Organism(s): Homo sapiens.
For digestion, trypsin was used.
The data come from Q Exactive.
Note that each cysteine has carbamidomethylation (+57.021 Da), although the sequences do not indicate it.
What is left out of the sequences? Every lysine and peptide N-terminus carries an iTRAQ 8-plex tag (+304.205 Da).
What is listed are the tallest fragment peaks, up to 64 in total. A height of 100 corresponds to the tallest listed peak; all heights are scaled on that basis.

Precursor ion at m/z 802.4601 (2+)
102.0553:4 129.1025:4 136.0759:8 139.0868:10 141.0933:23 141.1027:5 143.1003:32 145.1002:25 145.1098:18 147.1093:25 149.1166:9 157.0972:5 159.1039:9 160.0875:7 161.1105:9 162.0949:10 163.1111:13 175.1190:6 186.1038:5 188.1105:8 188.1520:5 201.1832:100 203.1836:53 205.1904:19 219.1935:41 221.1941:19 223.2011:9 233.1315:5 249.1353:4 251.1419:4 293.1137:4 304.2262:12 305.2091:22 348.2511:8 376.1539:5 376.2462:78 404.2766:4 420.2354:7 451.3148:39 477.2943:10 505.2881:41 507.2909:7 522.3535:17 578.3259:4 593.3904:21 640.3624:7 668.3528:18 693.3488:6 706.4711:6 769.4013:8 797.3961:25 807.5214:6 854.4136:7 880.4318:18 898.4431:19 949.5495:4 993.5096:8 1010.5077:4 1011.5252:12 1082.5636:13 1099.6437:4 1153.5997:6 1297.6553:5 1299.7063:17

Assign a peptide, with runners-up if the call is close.
- AEYSDVLAK [strong]

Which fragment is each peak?
y1 = 451.3148 | y2 = 522.3535 | b1 = 376.2462 | b2 = 505.2881 | b3 = 668.3528 | b7 = 1082.5636 | b8 = 1153.5997 | a1 = 348.2511 | a2 = 477.2943 | a3 = 640.3624 | imm(E) = 102.0553 | imm(Y) = 136.0759 | whole tag = 305.2091